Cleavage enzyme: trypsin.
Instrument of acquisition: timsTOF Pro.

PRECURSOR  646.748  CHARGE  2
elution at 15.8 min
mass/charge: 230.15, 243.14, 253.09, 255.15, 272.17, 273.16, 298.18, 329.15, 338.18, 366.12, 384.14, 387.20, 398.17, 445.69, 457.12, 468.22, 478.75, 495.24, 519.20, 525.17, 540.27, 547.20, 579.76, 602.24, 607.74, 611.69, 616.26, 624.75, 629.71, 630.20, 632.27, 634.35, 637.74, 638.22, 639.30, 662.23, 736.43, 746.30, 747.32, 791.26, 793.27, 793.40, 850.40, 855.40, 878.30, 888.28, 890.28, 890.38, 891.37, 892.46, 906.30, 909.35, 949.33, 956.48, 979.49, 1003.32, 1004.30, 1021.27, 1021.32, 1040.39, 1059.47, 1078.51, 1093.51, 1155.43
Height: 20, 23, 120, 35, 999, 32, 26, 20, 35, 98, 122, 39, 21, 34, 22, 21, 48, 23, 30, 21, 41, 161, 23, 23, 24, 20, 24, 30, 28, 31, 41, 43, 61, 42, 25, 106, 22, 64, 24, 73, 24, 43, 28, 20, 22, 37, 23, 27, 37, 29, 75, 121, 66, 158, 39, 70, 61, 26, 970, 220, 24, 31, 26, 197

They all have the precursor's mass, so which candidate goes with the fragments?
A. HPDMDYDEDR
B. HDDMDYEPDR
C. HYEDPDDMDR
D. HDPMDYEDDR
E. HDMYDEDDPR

Candidate E.

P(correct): 0.99
Explained peaks: {"b2": 253.09, "y2-NH3": 255.15, "y2": 272.17, "b3-H2O": 366.12, "b3": 384.14, "y3": 387.20, "internal-DMYD": 525.17, "b4": 547.20, "parent-H2O++": 637.74, "b5": 662.23, "y6": 746.30, "b6": 791.26, "a7": 878.30, "b7-H2O": 888.28, "b7": 906.30, "y7": 909.35, "b8-H2O": 1003.32, "b8": 1021.32, "y8": 1040.39, "y9": 1155.43}